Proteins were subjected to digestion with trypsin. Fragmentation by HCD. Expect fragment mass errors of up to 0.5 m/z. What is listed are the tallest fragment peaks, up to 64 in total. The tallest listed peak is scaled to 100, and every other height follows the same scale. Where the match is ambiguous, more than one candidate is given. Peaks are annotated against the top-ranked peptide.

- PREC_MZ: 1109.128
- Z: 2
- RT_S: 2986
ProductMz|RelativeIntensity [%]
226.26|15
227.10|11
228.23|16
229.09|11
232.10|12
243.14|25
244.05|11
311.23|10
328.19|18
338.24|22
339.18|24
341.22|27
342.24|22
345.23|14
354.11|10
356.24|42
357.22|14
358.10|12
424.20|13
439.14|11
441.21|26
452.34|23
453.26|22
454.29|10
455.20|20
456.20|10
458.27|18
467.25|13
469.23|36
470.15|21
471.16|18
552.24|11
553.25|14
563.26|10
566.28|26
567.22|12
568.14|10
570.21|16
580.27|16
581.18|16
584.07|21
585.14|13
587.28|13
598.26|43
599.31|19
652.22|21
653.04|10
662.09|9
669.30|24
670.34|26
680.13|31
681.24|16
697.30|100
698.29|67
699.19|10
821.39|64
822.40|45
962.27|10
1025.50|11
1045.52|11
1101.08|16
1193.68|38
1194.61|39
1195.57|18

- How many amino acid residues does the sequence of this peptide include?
  The peptide is 20 residues long.

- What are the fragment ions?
  m/z 232.10: y2
m/z 345.23: y3
m/z 458.27: y4
m/z 587.28: y5
m/z 821.39: y7
m/z 1193.68: y11
m/z 243.14: b2
m/z 356.24: b3
m/z 469.23: b4
m/z 598.26: b5
m/z 697.30: b6
m/z 338.24: b3-H2O
m/z 339.18: b3-NH3
m/z 452.34: b4-NH3
m/z 580.27: b5-H2O
m/z 328.19: a3
m/z 669.30: a6
m/z 441.21: a4 or y4-NH3
m/z 570.21: a5 or y5-NH3
m/z 357.22: b3 13C
m/z 599.31: b5 13C

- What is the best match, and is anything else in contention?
  KNLIEVPMVGTTIPHEIIGR
Probability: 99%

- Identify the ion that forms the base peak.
  Peak at m/z 697.30, assigned b6: the first 6 residues (KNLIEV), charge 1+.

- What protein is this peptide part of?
  Small ribosomal subunit protein uS5 (rpsE, P21467), residues 69 to 88.

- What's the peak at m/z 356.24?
  m/z 356.24 is b3: the first 3 residues (KNL), charge 1+.